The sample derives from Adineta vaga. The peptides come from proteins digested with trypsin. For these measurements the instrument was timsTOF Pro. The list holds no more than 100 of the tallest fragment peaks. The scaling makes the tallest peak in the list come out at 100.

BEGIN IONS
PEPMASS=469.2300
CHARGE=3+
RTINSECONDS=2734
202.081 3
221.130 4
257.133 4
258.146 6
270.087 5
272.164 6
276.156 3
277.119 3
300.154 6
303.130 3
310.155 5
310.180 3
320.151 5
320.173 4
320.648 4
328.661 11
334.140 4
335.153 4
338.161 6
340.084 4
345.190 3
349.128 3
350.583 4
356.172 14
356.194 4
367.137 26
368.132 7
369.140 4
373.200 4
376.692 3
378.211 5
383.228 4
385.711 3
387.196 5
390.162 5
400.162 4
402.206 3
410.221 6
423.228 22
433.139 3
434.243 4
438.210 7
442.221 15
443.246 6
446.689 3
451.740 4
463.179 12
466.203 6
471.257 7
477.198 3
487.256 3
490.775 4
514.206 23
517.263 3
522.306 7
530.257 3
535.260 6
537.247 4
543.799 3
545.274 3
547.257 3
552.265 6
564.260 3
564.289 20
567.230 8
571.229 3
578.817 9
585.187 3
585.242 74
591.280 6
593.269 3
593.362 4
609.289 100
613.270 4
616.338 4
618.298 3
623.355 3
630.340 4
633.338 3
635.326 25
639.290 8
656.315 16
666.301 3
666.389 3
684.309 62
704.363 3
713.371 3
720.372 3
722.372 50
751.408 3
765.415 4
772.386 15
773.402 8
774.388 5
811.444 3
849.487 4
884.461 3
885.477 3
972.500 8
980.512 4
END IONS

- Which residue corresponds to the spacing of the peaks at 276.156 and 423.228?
  Here the gap is 147.072, a match for phenylalanine (F) with its residue mass of 147.068.

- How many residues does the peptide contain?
  A total of 12 residues.

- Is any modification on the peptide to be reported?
  No, nothing to report.

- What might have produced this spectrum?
  AFHNDVLGEFEK (confidence 0.99)

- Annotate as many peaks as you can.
  y5 609.29
b5 585.24
b6 684.31
y6 722.37
int. HND 367.14
int. FHND 514.21
y3 423.23
a6 656.32
b3 356.17
int. GEFE 463.18
b5-H2O 567.23
y2-H2O 258.15
int. LGE 300.15
b3-H2O 338.16
int. HNDV 466.20
y5-H2O 591.28
y4 552.27
int. GEF 334.14
y6-H2O 704.36
b6-H2O 666.30
int. EF 277.12
y2 276.16

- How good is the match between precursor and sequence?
  The error is +0.6 ppm, given a calculated m/z of 469.2297.

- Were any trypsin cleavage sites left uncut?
  No.

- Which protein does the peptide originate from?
  Ornithine aminotransferase (EDS130_LOCUS27090, A0A814YRR3, Adineta ricciae), residues 118 to 129 (not unique: other genes encoding it, 2).

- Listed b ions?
  b3, b5 and b6.